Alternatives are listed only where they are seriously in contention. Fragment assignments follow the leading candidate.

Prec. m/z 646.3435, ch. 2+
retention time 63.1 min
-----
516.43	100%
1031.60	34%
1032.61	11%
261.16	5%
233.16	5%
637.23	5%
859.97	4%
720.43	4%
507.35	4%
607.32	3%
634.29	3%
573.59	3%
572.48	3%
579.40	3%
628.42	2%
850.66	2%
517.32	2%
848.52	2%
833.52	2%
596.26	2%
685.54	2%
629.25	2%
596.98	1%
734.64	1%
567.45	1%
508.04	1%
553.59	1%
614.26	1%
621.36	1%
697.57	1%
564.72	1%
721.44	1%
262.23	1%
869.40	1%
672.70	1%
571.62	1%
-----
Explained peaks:
| m/z | ion |
|---|---|
| 607.32 | y5 |
| 720.43 | y6 |
| 1031.60 | y9 |
| 516.43 | y9 2+ |
| 261.16 | b2 |
| 572.48 | b5 |
| 685.54 | b6 |
| 507.35 | y9-H2O 2+ |
| 233.16 | a2 |
| 721.44 | y6 13C |
| 1032.61 | y9 13C |
Call: FIPTLLDETDK, probability 99%
Calculated monoisotopic mass: 1290.6707 Da; Precursor error: +1.3 ppm; Bonds covered: 3 of 10; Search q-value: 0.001; Observed mass: 1290.672 Da; Stretches of unproven order: F1-I2, P3-L5, D7-K11

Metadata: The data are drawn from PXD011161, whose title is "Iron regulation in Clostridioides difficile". Sampled organism(s): Clostridioides difficile 050-P50-2011. Sample details: material: cells (cytoplasmic proteome); genotype: wild type; treatment: high iron; dose: 15 µM iron; time: exponential growth phase; medium: Clostridium difficile minimal medium (CDMM). The protein sample was treated with trypsin for digestion. Mass spectrometer: LTQ Orbitrap Elite. Fragmentation method: CID. Fragments were measured at unit resolution, so match them within 0.5 m/z.